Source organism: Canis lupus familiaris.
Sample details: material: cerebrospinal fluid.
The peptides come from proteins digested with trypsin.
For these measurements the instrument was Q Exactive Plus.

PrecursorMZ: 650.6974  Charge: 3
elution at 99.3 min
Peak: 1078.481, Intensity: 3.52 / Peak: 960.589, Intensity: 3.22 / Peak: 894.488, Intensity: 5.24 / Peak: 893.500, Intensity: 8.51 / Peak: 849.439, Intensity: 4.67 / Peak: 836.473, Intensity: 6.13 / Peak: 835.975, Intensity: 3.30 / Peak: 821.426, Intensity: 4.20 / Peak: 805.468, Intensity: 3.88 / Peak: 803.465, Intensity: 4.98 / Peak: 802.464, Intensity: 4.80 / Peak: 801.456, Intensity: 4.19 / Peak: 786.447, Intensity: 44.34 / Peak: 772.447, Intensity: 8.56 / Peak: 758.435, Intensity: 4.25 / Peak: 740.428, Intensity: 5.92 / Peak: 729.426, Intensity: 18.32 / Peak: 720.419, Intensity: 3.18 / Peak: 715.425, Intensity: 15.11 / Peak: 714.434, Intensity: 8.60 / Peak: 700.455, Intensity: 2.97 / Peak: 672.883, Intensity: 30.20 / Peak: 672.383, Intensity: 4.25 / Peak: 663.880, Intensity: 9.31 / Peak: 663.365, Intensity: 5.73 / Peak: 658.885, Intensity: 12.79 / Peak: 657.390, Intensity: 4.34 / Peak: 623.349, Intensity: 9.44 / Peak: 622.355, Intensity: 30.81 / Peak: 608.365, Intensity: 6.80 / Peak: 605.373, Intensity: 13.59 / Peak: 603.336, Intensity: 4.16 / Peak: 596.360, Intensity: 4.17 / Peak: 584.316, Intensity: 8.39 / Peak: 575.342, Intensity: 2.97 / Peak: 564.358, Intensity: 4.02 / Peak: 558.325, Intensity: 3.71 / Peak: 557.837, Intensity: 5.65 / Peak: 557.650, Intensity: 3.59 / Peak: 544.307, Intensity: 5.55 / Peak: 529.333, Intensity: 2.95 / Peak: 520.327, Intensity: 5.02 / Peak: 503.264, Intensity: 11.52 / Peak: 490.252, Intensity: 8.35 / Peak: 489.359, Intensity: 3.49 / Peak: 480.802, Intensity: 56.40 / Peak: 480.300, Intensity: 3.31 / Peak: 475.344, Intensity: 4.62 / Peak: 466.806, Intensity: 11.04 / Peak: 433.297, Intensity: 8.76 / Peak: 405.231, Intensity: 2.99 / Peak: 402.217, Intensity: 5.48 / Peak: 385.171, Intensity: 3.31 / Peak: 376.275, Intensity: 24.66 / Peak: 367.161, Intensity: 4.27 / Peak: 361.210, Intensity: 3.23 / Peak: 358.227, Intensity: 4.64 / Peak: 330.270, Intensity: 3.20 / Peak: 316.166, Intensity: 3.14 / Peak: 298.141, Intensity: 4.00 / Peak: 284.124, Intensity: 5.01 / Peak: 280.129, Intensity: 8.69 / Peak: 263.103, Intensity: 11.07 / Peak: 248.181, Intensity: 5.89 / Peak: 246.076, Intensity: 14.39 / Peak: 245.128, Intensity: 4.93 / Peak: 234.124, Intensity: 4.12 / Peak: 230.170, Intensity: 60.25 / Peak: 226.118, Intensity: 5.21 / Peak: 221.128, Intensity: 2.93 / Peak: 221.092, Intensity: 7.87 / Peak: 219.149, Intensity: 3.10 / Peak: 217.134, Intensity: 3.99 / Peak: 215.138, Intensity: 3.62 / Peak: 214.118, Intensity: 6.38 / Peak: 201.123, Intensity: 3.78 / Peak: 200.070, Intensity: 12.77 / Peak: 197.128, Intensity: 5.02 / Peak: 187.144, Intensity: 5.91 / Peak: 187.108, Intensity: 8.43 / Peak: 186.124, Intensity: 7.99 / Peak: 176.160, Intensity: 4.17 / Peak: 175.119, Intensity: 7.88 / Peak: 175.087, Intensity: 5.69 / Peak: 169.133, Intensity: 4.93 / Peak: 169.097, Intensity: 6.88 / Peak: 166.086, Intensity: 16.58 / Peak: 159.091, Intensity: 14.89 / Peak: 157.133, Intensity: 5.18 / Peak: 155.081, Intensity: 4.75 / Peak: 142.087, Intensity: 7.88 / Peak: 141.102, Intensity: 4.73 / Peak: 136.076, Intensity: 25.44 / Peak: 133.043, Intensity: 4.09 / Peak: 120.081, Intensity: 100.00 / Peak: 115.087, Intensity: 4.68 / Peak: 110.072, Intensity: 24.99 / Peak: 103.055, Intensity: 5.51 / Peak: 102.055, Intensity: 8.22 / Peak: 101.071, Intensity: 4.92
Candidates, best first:
1) [TMT6plex]-MELK[TMT6plex]PGETLNVNF | firm
Molecular formula: C82[13C]8H146N18[15N]2O25S | Mass error: +0.3 ppm | Intensity explained: 47% | Backbone bonds with an ion: 12 of 12 | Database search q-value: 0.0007 | Protein's organism: Canis lupus | Observed mass: 1949.070 Da
Interpreted peaks: imm(E) 102.06, imm(F) 120.08, y1 166.09, cleaved tag 230.17, y2-NH3 263.10, y2 280.13, PGE internal 284.12, b1 361.21, PGET internal 385.17, b4²⁺ 480.80, b2 490.25, b5-H2O²⁺ 520.33, b5²⁺ 529.33, b6²⁺ 557.84, a3 575.34, b3 603.34, b7²⁺ 622.36, b8-H2O²⁺ 663.88, b8²⁺ 672.88, b9-H2O²⁺ 720.42, b9²⁺ 729.43, b10²⁺ 786.45, b11²⁺ 835.98, b11²⁺+i 836.47, b4 960.59